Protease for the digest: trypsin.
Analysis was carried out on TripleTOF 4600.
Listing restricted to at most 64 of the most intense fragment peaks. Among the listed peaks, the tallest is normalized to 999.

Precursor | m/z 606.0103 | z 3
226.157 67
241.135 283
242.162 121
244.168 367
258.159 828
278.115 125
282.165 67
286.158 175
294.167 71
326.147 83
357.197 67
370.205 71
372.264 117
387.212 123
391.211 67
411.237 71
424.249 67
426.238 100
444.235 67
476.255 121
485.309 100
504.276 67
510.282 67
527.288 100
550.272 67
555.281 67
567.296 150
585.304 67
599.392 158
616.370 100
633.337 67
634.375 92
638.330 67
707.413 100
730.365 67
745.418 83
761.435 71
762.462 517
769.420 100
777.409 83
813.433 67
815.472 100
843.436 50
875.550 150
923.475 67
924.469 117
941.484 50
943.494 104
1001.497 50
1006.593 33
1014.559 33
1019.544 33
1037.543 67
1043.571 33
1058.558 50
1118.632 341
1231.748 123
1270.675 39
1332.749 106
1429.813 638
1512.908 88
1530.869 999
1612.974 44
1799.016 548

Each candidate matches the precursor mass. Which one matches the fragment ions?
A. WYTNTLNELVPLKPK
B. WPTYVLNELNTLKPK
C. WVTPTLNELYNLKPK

C, namely WVTPTLNELYNLKPK. The number of matched b and y ions is 3 for A, 3 for B and 13 for C.

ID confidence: 0.99
Peak identities: {"y2": 244.168, "y3": 372.264, "y5": 599.392, "y6": 762.462, "y7": 875.550, "y9": 1118.632, "y10(2+)": 616.370, "y11": 1332.749, "y12": 1429.813, "y13": 1530.869, "y14(2+)": 815.472, "b2": 286.158, "b3": 387.212, "b5": 585.304, "b8": 941.484, "y2-H2O": 226.157, "b5-H2O": 567.296, "b8-H2O": 923.475, "b9-NH3": 1037.543, "a2": 258.159, "internal-YN": 278.115, "internal-PTLN": 426.238, "internal-PTLNE": 555.281}